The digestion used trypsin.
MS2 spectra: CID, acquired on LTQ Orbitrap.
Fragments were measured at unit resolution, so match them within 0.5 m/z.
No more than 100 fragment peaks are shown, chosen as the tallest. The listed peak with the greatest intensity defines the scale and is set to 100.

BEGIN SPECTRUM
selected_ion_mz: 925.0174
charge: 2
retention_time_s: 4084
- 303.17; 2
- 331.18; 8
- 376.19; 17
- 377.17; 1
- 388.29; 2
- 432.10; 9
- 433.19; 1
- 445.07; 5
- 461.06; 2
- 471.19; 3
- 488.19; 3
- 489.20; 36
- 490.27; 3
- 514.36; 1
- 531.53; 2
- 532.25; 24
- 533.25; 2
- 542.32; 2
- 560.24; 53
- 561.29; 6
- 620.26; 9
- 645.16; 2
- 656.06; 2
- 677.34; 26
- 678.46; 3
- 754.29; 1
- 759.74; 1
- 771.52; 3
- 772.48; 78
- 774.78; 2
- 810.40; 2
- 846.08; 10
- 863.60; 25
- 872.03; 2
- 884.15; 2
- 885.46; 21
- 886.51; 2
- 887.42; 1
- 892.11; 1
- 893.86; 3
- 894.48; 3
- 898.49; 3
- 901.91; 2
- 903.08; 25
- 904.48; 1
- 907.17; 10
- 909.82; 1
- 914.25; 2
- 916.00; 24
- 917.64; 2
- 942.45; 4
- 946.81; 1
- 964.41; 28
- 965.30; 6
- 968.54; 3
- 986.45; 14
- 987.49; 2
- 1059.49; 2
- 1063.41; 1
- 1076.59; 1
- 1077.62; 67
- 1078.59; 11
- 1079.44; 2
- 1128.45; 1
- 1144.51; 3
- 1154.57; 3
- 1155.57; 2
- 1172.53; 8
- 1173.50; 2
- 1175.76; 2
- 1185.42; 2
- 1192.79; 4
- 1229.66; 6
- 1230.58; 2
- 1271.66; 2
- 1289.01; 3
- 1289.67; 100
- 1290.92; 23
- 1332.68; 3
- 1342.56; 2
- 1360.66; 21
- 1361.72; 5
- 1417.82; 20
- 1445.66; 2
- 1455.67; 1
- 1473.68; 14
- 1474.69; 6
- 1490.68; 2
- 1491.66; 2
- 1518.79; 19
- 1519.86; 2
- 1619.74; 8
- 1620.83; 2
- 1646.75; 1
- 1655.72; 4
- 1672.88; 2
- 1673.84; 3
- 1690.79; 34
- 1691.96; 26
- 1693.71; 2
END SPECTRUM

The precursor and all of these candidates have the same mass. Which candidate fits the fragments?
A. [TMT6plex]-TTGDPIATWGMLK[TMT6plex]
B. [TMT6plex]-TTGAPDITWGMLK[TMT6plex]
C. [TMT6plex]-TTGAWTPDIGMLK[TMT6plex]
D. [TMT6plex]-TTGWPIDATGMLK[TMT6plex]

B, which is [TMT6plex]-TTGAPDITWGMLK[TMT6plex]. b and y ions that find a matching peak: 17 for A, 23 for B, 17 for C and 17 for D.

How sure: 0.99
Assigned peaks: {"y9": 1289.67, "b6": 772.48, "y7": 1077.62, "b4": 560.24, "b3 or y2": 489.20, "y6": 964.41, "y4": 677.34, "y5": 863.60, "a4": 532.25, "parent-H2O(2+)": 916.00, "y10": 1360.66, "b7": 885.46, "y11": 1417.82, "y12": 1518.79, "y1": 376.19, "b12": 1473.68, "b8": 986.45, "y7 M+1": 1078.59, "b2": 432.10, "y3": 620.26, "b1": 331.18, "b9": 1172.53, "b10": 1229.66, "b12 M+1": 1474.69, "y6 M+1": 965.30, "b4 M+1": 561.29, "y10 M+1": 1361.72, "a9": 1144.51, "a11": 1332.68, "b9-H2O": 1154.57, "b8-H2O": 968.54, "b3-H2O": 471.19, "y4 M+1": 678.46, "y7-H2O": 1059.49, "y12 M+1": 1519.86, "b8 M+1": 987.49, "b10 M+1": 1230.58, "b7 M+1": 886.51, "b9 M+1": 1173.50, "b9-H2O M+1": 1155.57, "y1 M+1": 377.17, "b2 M+1": 433.19}